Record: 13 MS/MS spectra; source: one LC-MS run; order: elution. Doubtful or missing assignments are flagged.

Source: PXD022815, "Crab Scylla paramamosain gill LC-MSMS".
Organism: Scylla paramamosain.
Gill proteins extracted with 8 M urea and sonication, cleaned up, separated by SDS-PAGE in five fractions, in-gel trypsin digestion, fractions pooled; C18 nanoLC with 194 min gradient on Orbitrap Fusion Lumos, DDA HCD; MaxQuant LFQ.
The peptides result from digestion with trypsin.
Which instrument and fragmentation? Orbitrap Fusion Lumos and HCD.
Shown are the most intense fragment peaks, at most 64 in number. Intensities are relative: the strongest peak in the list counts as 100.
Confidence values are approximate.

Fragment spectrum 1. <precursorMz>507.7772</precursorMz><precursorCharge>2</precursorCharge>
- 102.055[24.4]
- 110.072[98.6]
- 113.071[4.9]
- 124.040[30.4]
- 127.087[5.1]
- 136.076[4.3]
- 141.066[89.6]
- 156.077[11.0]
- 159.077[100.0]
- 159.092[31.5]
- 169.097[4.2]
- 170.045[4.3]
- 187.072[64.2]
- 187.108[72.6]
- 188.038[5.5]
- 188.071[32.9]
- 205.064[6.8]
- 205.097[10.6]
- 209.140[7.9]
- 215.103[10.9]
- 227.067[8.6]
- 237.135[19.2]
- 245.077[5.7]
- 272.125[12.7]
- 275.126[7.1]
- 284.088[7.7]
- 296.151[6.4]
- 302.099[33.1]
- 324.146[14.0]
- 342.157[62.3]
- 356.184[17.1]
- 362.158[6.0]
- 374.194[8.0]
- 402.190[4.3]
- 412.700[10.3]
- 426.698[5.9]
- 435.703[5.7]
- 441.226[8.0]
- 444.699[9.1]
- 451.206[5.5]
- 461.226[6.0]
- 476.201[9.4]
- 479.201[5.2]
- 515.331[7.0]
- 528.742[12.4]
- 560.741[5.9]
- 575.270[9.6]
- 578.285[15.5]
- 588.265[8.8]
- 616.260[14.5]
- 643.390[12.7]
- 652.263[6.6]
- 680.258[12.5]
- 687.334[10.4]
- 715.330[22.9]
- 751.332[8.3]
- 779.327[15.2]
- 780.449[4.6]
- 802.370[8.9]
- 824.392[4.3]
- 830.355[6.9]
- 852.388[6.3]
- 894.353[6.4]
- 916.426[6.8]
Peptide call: AYHQLLNR
Certainty: 60%
Alternative assignments: none close
Peak annotations:
110.072: imm(H)
136.076: imm(Y)
515.331: y4
643.390: y5
780.449: y6

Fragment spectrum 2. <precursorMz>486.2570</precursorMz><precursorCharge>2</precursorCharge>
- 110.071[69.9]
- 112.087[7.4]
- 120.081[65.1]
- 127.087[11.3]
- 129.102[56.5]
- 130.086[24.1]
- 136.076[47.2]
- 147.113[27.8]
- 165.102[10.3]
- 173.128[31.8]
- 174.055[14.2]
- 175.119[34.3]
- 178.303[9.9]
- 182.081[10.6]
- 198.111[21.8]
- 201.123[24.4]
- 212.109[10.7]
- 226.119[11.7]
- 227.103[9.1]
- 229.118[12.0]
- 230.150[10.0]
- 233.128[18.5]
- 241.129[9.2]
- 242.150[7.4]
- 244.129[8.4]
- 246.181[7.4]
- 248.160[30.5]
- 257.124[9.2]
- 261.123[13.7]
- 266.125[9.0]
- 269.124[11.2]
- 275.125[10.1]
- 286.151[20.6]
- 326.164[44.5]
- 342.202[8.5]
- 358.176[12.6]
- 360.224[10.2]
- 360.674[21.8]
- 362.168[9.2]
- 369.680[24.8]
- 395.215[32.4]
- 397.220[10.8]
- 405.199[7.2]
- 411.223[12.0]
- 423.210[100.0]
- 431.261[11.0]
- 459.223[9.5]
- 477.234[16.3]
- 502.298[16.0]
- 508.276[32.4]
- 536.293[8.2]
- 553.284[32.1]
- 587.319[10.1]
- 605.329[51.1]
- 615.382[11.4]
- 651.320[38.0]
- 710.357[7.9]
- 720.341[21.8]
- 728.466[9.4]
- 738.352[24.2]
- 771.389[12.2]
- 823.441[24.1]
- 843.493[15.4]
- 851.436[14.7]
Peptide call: not identified

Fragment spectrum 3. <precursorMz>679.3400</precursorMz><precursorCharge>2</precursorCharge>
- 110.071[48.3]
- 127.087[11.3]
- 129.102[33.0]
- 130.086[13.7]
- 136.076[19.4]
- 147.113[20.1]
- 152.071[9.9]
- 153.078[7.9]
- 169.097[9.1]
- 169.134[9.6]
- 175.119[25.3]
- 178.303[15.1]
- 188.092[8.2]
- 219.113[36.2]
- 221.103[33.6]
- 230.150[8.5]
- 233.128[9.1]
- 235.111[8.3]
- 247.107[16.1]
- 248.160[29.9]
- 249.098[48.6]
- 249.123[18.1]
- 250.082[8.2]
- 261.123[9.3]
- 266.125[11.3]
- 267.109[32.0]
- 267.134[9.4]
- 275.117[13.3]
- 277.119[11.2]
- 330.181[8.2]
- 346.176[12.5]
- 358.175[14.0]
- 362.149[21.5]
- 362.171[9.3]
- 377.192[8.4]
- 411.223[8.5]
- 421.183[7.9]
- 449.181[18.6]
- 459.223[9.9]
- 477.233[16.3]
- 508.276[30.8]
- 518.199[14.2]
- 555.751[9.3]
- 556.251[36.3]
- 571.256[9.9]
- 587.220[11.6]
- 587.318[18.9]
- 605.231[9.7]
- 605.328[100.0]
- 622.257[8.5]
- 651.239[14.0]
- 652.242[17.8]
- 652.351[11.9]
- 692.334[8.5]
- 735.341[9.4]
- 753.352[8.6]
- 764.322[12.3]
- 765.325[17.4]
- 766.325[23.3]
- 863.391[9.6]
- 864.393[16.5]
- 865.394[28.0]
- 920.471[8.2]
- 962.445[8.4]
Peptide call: EHK[Carbamyl]DSLPPYTK
Certainty: 90%
Alternative assignments: none close
Elemental formula: C60H92N16O20 | Precursor mass error: -1.4 ppm | Residues the ladder does not order: E1-H2, D4-L6
Peak annotations:
110.071: imm(H)
129.102: y1-H2O
130.086: y1-NH3
136.076: imm(Y)
147.113: y1
230.150: y2-H2O
248.160: y2
249.098: b2-H2O
267.109: b2
358.175: internal PPY
362.171: internal PYT
411.223: y3
421.183: b3-NH3
459.223: internal PPYT
508.276: y4
587.318: y5-H2O
605.328: y5
622.257: b5-H2O
735.341: b6-H2O
753.352: b6
920.471: y8

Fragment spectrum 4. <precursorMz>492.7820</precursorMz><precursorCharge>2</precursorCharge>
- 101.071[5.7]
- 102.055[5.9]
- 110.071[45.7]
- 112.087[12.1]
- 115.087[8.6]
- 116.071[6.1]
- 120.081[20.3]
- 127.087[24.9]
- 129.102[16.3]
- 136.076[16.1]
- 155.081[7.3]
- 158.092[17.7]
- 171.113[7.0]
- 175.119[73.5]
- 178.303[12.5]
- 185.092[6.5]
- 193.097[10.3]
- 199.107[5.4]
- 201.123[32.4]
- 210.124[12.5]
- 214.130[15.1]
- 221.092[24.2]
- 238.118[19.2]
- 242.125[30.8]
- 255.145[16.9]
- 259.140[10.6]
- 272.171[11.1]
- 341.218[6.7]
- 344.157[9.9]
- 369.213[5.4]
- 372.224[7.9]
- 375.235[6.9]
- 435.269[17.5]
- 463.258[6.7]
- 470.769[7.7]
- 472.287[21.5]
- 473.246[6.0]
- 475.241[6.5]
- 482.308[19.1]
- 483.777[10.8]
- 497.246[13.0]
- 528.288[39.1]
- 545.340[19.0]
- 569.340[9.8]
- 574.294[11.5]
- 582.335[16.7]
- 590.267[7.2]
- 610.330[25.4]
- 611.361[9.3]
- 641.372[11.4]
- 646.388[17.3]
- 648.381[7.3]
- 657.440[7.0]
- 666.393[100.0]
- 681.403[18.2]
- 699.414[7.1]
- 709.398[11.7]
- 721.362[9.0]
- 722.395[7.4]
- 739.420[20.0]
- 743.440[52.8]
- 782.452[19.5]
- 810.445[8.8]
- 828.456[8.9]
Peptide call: [Formyl]-GRPTGIVTR
Certainty: 80%
Alternative assignments: none close
Peak annotations:
112.087: imm(R-NH3)
158.092: y1-NH3
175.119: y1
214.130: a2
242.125: b2
259.140: y2-NH3
369.213: internal PTGI
372.224: y7²⁺
375.235: y3
483.777: precursor-H2O²⁺
497.246: b5
545.340: y5
582.335: a6
610.330: b6
646.388: y6
681.403: a7
709.398: b7
743.440: y7
782.452: a8
810.445: b8

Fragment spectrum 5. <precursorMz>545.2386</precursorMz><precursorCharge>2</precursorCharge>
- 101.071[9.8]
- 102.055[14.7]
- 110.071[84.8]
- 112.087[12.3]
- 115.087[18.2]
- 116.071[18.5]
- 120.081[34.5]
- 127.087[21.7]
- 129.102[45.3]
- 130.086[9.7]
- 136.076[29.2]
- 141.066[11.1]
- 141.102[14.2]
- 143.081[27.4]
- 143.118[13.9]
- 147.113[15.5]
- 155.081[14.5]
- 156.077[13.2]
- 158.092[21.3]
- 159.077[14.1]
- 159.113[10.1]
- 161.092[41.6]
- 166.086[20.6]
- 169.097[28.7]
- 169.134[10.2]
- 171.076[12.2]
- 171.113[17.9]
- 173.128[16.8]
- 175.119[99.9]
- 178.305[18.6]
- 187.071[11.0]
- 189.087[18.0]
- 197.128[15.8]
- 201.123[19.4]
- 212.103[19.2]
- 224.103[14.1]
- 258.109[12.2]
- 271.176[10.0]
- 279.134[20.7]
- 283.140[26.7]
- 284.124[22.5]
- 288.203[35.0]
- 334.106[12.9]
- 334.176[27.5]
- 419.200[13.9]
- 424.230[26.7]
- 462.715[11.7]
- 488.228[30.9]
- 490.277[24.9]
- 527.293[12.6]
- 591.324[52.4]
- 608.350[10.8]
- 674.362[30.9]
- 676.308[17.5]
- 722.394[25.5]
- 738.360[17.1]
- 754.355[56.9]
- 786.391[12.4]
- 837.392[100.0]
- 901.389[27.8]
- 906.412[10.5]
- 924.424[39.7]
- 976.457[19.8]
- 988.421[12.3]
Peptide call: TSM[Oxidation]M[Dioxidation]TRPAF
Certainty: 90%
Alternative assignments: none close
Elemental formula: C44H72N12O16S2 | Precursor mass error: -0.4 ppm | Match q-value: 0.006 | From protein: Fibrinogen C-terminal domain-containing protein (O3P69_015598, A0AAW0SB94) | Protein's organism: Scylla paramamosain | Residues the ladder does not order: P7-A8
Peak annotations:
112.087: imm(R-NH3)
120.081: imm(F)
161.092: a2
166.086: y1
171.076: b2-H2O
189.087: b2
334.176: y3
490.277: y4
591.324: y5
754.355: y6
837.392: y7-CH4SO
901.389: y7
924.424: y8-CH4SO
988.421: y8

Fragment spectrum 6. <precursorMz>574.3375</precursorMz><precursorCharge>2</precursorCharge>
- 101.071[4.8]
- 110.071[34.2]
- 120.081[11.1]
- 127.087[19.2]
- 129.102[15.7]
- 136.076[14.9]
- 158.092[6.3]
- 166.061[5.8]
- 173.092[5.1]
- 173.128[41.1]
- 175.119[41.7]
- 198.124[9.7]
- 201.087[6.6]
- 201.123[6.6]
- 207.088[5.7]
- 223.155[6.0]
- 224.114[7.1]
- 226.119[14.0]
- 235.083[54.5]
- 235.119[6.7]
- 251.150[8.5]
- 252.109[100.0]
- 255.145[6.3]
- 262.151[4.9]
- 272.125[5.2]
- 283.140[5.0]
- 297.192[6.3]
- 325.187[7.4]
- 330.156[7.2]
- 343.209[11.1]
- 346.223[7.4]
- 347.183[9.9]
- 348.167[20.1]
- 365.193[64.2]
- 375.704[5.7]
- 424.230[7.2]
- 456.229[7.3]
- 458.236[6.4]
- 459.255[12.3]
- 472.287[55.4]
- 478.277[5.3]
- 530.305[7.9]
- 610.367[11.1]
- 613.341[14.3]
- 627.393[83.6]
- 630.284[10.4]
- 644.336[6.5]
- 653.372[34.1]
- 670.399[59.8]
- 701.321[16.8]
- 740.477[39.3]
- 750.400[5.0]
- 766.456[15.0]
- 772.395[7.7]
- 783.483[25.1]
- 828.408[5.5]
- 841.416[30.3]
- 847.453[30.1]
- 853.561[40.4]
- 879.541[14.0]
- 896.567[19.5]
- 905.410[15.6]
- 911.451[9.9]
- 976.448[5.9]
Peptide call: GHGLIKVNGRP
Certainty: 45%
Alternative assignments: GGHLIKVNGRP (10%)
Peak annotations under the best match:
110.071: imm(H)
224.114: a3
252.109: b3
255.145: y2-NH3
347.183: b4-H2O
365.193: b4
478.277: b5
653.372: y6-NH3
670.399: y6
766.456: y7-NH3
783.483: y7
879.541: y8-NH3
896.567: y8

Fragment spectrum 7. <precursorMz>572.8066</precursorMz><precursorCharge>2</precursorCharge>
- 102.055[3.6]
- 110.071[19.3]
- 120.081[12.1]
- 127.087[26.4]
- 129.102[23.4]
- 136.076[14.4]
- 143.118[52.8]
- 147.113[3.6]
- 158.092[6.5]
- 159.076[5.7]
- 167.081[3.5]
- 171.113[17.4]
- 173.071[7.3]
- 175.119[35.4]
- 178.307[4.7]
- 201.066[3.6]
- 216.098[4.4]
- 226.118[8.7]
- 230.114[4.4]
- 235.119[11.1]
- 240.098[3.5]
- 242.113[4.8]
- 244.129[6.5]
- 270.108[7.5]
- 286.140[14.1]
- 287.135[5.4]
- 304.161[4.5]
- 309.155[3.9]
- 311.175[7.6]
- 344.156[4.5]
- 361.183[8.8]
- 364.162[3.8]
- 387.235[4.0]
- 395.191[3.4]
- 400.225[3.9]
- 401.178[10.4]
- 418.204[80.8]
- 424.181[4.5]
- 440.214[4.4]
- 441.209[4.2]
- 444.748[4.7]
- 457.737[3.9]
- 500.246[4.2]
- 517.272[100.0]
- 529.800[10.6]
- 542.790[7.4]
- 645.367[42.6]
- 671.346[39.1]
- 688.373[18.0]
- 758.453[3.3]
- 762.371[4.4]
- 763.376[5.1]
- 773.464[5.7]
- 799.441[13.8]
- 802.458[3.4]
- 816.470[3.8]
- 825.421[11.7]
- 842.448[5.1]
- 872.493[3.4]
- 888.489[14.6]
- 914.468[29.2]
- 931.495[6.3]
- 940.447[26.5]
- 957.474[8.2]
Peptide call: TQGGGEKAIQR
Certainty: 60%
Alternative assignments: none close
Peak annotations:
102.055: imm(E)
158.092: y1-NH3
175.119: y1
230.114: b2
270.108: b3-NH3
287.135: b3
344.156: b4
401.178: b5

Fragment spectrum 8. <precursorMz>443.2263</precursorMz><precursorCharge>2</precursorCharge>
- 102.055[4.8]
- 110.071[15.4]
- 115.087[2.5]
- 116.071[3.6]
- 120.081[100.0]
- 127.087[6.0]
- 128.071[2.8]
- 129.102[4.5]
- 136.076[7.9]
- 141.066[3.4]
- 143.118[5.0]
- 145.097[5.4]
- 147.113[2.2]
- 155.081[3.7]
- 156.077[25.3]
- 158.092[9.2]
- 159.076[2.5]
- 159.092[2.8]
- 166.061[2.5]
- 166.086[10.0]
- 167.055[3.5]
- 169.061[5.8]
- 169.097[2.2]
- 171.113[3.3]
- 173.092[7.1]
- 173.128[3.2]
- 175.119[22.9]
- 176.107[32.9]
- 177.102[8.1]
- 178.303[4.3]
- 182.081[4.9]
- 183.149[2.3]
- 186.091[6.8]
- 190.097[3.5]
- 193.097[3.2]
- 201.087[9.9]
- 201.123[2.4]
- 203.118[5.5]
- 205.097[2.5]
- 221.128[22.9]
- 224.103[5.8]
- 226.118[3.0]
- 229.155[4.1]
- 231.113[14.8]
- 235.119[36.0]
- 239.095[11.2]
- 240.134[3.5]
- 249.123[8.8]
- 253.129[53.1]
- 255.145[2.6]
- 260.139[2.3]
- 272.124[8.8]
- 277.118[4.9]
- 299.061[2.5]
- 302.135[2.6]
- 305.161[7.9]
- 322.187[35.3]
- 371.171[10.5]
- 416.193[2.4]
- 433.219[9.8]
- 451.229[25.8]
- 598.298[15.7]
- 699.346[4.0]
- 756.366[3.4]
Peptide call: not identified

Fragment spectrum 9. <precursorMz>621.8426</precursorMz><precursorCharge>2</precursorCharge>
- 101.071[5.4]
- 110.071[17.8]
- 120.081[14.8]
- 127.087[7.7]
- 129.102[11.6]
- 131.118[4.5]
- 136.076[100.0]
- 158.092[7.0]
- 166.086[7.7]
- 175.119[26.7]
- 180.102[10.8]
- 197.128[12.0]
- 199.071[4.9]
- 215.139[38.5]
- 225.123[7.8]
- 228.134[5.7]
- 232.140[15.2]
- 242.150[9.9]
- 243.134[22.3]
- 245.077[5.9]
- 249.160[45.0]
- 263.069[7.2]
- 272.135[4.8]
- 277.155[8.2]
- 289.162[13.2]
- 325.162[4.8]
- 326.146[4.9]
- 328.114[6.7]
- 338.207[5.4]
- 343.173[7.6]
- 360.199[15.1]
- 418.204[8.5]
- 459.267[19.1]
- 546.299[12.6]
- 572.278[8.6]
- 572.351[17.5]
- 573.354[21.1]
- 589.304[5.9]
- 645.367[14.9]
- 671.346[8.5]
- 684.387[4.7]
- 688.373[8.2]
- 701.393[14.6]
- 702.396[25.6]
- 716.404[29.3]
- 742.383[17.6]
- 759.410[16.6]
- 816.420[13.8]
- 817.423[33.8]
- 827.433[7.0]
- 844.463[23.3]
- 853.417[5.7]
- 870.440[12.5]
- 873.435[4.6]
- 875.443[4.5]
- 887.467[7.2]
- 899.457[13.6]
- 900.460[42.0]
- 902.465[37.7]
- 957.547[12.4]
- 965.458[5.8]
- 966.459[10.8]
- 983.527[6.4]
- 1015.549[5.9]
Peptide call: ELLQAVK[Carbamyl]ENR
Certainty: 90%
Alternative assignments: none close
Elemental formula: C52H91N17O18 | Precursor mass error: -1.7 ppm | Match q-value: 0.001 | Residues the ladder does not order: E1-L2
Peak annotations:
101.071: imm(Q)
158.092: y1-NH3
175.119: y1
215.139: a2
225.123: b2-H2O
243.134: b2
272.135: y2-NH3
289.162: y2
338.207: b3-H2O
418.204: y3
572.278: y4-NH3
589.304: y4
671.346: y5-NH3
688.373: y5
742.383: y6-NH3
759.410: y6
870.440: y7-NH3
887.467: y7
983.527: y8-NH3

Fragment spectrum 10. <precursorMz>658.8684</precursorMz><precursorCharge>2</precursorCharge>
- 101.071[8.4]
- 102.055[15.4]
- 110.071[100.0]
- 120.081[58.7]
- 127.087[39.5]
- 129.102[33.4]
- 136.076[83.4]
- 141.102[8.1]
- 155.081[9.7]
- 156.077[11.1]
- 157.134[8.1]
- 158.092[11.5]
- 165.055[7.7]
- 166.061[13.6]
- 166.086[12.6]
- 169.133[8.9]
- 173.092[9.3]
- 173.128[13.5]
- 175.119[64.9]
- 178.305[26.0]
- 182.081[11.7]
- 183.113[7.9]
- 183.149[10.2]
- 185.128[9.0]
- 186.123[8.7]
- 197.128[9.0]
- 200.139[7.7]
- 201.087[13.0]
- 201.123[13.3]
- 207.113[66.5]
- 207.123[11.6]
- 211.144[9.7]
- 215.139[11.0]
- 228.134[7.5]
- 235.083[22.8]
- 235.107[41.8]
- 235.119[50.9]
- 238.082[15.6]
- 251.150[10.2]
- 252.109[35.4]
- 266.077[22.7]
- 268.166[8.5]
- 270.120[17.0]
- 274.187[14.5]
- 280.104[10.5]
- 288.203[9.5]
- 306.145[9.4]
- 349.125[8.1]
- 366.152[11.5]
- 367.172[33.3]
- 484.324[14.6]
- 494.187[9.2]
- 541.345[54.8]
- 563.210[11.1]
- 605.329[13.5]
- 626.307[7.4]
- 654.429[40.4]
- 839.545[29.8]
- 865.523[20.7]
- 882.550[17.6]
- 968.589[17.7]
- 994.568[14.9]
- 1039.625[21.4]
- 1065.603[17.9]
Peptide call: AYAEGK[Carbamyl]LGPLVR
Certainty: 90%
Alternative assignments: none close
Elemental formula: C59H97N17O17 | Precursor mass error: -2.0 ppm | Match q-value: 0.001 | From protein: Hyaluronidase (O3P69_016102, A0AAW0TBH8) | Protein's organism: Scylla paramamosain | Residues the ladder does not order: A1-Y2, G5-K6, P9-L10
Peak annotations:
102.055: imm(E)
136.076: imm(Y)
158.092: y1-NH3
175.119: y1
207.113: a2
235.107: b2
268.166: internal LGP
274.187: y2
306.145: b3
484.324: y4
541.345: y5
654.429: y6
865.523: y8-NH3
882.550: y8
994.568: y9-NH3
1065.603: y10-NH3

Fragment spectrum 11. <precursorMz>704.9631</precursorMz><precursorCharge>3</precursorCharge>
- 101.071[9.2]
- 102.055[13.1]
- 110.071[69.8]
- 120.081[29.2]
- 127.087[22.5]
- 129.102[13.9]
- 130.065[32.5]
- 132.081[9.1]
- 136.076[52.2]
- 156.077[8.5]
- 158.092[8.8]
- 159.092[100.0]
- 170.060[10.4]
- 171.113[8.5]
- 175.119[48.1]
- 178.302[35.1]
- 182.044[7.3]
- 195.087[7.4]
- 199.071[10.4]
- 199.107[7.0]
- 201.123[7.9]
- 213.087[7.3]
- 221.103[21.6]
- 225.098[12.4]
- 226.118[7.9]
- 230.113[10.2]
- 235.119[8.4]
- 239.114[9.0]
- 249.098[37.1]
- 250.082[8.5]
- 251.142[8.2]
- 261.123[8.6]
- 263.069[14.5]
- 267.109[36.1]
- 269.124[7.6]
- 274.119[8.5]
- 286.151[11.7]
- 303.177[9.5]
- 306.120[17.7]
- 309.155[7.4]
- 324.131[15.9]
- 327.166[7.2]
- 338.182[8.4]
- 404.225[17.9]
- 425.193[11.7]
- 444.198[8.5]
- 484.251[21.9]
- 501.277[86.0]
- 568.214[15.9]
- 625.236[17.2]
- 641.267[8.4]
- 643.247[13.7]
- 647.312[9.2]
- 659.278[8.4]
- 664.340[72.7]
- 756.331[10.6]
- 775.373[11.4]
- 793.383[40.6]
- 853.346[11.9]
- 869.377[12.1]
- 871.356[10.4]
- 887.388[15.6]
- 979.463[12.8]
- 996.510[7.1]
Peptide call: EHGFDGLDM[Oxidation]DWEYPTQR selected as M+1
Certainty: 99%
Alternative assignments: none close
Elemental formula: C92H126N24O32S | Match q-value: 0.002 | Residues the ladder does not order: E1-H2, F4-G6, M9-D10
Peak annotations:
101.071: imm(Q)
102.055: a1
110.071: imm(H)
120.081: imm(F)
136.076: imm(Y)
158.092: y1-NH3
159.092: imm(W)
171.113: internal GL
175.119: y1
195.087: internal HG
199.107: internal PT
230.113: internal TQ
239.114: a2
249.098: b2-H2O
251.142: y4²⁺
261.123: internal YP
263.069: internal DM[Oxidation]
267.109: b2
286.151: y2-NH3
303.177: y2
306.120: b3-H2O
309.155: internal PTQ-H2O
324.131: b3
327.166: internal PTQ
404.225: y3
484.251: y4-NH3
501.277: y4
568.214: b5-H2O
625.236: b6-H2O
643.247: b6
647.312: y5-NH3
664.340: y5
756.331: b7
775.373: y6-H2O
793.383: y6
853.346: b8-H2O
871.356: b8
979.463: y7

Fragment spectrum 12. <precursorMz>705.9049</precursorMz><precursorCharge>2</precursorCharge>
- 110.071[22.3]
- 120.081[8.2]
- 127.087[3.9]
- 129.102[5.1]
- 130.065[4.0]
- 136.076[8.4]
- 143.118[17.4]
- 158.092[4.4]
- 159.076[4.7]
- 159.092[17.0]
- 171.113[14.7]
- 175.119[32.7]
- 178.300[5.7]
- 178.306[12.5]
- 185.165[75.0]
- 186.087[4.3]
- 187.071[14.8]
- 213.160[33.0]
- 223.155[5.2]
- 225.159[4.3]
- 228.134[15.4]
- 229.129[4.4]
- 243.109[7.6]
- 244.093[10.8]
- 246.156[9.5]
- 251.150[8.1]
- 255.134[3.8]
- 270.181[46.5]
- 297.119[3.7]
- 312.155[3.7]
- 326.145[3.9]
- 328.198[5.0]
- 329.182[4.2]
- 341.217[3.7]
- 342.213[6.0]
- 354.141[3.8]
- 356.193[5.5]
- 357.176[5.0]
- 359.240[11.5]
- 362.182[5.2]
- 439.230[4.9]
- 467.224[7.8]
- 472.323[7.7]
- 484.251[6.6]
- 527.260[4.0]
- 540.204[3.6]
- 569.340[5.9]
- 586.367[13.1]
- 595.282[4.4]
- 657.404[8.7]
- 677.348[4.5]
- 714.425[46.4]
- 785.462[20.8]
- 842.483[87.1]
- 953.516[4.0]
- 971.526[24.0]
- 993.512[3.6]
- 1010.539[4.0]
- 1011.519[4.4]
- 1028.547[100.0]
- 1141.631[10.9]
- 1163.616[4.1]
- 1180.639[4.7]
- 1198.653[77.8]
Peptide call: VIGLGEGAGANILAR
Certainty: 99%
Alternative assignments: none close
Elemental formula: C61H107N19O19 | Precursor mass error: -2.7 ppm | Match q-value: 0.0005 | From protein: N-myc downstream regulated (O3P69_004730, A0AAW0UAY8) | Protein's organism: Scylla paramamosain | Cleavage: one end was not made by the enzyme | Residues the ladder does not order: V1-I2
Peak annotations:
143.118: internal IG-CO
158.092: y1-NH3
159.076: internal GE-CO
171.113: internal IG
175.119: y1
185.165: a2
186.087: internal AN
187.071: internal GE
213.160: b2
228.134: internal NI
229.129: y2-NH3
243.109: internal GAN
244.093: internal GEG
246.156: y2
270.181: b3
341.217: internal NIL
342.213: y3-NH3
356.193: internal GANI
357.176: internal GLGE
359.240: y3
472.323: y4
586.367: y5
657.404: y6
714.425: y7
785.462: y8
842.483: y9
953.516: y10-H2O
971.526: y10
1010.539: y11-H2O
1011.519: y11-NH3
1028.547: y11
1141.631: y12
1180.639: y13-H2O
1198.653: y13

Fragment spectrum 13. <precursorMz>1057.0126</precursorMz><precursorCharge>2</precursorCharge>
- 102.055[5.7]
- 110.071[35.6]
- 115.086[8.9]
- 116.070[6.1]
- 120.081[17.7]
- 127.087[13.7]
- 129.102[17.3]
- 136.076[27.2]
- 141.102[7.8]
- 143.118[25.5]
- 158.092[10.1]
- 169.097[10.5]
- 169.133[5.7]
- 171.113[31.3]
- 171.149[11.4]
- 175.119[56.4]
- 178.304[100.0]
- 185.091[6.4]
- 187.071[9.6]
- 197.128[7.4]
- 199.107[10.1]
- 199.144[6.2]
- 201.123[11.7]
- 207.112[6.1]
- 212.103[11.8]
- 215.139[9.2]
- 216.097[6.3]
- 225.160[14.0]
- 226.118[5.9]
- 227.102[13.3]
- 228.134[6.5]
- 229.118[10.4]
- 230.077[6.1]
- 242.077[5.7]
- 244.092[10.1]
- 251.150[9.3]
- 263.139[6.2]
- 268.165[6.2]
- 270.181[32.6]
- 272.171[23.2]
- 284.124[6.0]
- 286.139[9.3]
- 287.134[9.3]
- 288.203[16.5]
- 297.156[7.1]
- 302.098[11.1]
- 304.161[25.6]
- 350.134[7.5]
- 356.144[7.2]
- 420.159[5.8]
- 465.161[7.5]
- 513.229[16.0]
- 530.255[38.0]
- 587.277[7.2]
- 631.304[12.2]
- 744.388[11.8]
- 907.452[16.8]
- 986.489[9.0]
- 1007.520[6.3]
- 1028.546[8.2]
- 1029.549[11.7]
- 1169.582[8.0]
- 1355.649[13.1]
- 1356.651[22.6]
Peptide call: GLVVEGSN[Deamidated]GEYVYLTPEER selected as M+1
Certainty: 90%
Alternative assignments: none close
Elemental formula: C93H142N22O34 | From protein: 4-hydroxy-2-oxoglutarate aldolase, mitochondrial (O3P69_000926, A0AAW0USC0) | Protein's organism: Scylla paramamosain | Residues the ladder does not order: G1-L2, V4-N8, G9-E10, Y11-V12, P16-E17
Peak annotations:
102.055: imm(E)
136.076: imm(Y)
143.118: a2
158.092: y1-NH3
171.113: b2
175.119: y1
270.181: b3
286.139: internal VEG
287.134: y2-NH3
302.098: internal N[Deamidated]GE
304.161: y2
350.134: internal GEY
356.144: internal PEE
465.161: internal N[Deamidated]GEY
513.229: y4-NH3
530.255: y4
631.304: y5
744.388: y6
907.452: y7
1169.582: y9
1355.649: y11
1356.651: y11 13C